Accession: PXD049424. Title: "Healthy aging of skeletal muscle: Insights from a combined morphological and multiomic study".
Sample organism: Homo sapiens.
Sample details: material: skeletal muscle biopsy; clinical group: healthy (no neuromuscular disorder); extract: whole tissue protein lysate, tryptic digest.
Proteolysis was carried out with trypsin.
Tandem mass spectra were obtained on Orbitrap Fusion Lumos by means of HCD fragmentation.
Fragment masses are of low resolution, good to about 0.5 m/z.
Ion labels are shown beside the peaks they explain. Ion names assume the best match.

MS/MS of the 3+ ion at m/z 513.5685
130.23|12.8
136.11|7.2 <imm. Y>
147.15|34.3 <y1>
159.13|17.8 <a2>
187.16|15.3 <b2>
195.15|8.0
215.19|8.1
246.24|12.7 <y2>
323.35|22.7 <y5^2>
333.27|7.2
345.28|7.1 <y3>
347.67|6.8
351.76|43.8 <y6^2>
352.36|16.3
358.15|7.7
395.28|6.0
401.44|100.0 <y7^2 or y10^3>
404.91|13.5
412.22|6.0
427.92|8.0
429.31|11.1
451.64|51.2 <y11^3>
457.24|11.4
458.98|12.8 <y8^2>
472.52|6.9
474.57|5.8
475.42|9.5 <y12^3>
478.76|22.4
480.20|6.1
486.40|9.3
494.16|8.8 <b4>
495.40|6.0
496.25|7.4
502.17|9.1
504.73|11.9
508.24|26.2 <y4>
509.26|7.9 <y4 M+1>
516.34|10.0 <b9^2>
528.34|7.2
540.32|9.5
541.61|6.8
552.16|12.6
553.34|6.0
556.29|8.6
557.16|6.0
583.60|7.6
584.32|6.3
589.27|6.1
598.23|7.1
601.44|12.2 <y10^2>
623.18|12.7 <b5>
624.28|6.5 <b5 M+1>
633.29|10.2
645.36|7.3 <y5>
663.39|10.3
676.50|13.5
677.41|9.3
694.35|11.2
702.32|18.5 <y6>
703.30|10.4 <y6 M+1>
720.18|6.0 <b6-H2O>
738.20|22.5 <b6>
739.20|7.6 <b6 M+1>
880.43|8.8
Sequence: DAC[Trioxidation]REDVGHYVVK, 90%
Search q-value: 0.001 | Protein match: Titin (TTN, Q8WZ42) | Residues: 23136-23148 | Species: Homo sapiens | Observed mass: 1537.684 Da | Residues whose order the peaks leave open: none